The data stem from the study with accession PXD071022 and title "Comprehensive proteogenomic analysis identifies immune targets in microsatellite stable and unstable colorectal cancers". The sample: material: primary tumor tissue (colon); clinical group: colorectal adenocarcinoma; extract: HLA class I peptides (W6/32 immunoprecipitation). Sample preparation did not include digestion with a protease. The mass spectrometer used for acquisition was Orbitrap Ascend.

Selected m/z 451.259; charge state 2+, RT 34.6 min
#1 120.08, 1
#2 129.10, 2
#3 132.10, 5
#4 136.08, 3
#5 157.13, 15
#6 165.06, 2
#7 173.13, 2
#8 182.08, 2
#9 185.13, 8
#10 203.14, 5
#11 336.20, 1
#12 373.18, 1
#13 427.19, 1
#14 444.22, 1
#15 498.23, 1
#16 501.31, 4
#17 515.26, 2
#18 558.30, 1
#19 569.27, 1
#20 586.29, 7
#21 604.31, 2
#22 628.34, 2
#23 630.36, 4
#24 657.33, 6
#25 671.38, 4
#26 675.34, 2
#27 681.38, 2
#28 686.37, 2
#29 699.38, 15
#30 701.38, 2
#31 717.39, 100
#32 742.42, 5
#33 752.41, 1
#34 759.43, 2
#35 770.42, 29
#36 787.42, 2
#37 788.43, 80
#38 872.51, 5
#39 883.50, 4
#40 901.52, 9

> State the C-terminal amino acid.
Leucine or isoleucine, L/I.

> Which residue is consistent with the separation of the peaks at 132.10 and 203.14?
Delta = 71.04; match: alanine (A) (residue mass 71.04).

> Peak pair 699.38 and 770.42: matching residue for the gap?
For a gap of 71.04, the match is alanine (A), with residue mass 71.04.

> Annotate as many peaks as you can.
132.10 is y1; 157.13 is a2; 185.13 is b2; 203.14 is y2; 373.18 is int SER; 444.22 is int ASER; 501.31 is y5; 628.34 is b6; 630.36 is y6; 671.38 is a7; 681.38 is b7-H2O; 699.38 is b7; 717.39 is y7; 742.42 is a8; 752.41 is b8-H2O; 770.42 is b8; 788.43 is y8

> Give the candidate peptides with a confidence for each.
IASERAAAL, very high, 99%

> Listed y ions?
y1, y2, y5, y6, y7 and y8.

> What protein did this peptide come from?
Trafficking protein particle complex subunit 11 (TRAPPC11, Q7Z392), residues 153 to 161.